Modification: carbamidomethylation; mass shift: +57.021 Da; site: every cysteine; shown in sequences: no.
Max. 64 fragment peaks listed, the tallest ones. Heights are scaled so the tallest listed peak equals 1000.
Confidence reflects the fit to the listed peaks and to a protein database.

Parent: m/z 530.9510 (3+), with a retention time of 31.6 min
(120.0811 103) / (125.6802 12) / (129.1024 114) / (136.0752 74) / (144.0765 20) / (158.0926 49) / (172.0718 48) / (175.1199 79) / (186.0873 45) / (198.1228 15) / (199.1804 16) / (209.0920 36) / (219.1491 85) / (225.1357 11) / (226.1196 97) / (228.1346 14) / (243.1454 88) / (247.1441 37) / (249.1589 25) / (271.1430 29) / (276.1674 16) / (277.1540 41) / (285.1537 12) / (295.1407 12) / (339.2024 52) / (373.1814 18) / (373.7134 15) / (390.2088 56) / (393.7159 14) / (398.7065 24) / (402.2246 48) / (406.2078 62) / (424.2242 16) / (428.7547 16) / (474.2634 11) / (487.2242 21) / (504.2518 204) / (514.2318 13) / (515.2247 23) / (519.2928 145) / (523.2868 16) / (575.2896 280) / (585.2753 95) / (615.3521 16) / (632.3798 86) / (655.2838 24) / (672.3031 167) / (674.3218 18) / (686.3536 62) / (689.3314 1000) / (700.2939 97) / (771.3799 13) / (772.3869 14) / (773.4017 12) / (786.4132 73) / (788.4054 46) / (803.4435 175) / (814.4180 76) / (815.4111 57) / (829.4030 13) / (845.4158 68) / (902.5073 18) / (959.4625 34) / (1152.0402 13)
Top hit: NKYLINGVNANNTR
P(correct): 99%
Formula: C67H111N23O22
Monoisotopic mass: 1589.8274 Da
Intensity explained: 74%
Cleavages seen: 12 of 13
Taxon: Homo sapiens
Explained peaks:
(120.0811 103) <?> / (125.6802 12) <?> / (129.1024 114) <?> / (136.0752 74) <Imm-Y> / (144.0765 20) <int NG-CO> / (158.0926 49) <y(1)-NH3> / (172.0718 48) <int NG> / (175.1199 79) <y(1)> / (186.0873 45) <int NA> / (198.1228 15) <?> / (199.1804 16) <?> / (209.0920 36) <?> / (219.1491 85) <?> / (225.1357 11) <b(2)-H2O> / (226.1196 97) <b(2)-NH3> / (228.1346 14) <int IN> / (243.1454 88) <b(2)> / (247.1441 37) <?> / (249.1589 25) <int YL-CO> / (271.1430 29) <?> / (276.1674 16) <y(2)> / (277.1540 41) <int YL> / (285.1537 12) <int ING> / (295.1407 12) <?> / (339.2024 52) <?> / (373.1814 18) <y(3)-NH3> / (373.7134 15) <b(6)(2+)> / (390.2088 56) <y(3)> / (393.7159 14) <b(7)-NH3(2+)> / (398.7065 24) <?> / (402.2246 48) <b(7)(2+)> / (406.2078 62) <b(3)> / (424.2242 16) <?> / (428.7547 16) <?> / (474.2634 11) <?> / (487.2242 21) <y(4)-NH3> / (504.2518 204) <y(4)> / (514.2318 13) <?> / (515.2247 23) <?> / (519.2928 145) <b(4)> / (523.2868 16) <?> / (575.2896 280) <y(5)> / (585.2753 95) <?> / (615.3521 16) <b(5)-NH3> / (632.3798 86) <b(5)> / (655.2838 24) <?> / (672.3031 167) <y(6)-NH3> / (674.3218 18) <?> / (686.3536 62) <?> / (689.3314 1000) <y(6)> / (700.2939 97) <?> / (771.3799 13) <y(7)-NH3> / (772.3869 14) <?> / (773.4017 12) <?> / (786.4132 73) <b(7)-NH3> / (788.4054 46) <y(7)> / (803.4435 175) <b(7)> / (814.4180 76) <?> / (815.4111 57) <?> / (829.4030 13) <?> / (845.4158 68) <y(8)> / (902.5073 18) <b(8)> / (959.4625 34) <y(9)> / (1152.0402 13) <?>

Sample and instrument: organism=Homo sapiens. Conditions of this sample: extract: whole proteome; method: triplex SILAC (light/medium/heavy), basic reversed-phase fractionation, Q Exactive; silac mix: light lenalidomide 1 uM, medium lenalidomide 10 uM, heavy DMSO; fraction: 04. Proteolysis: trypsin. The method of fragmentation was HCD.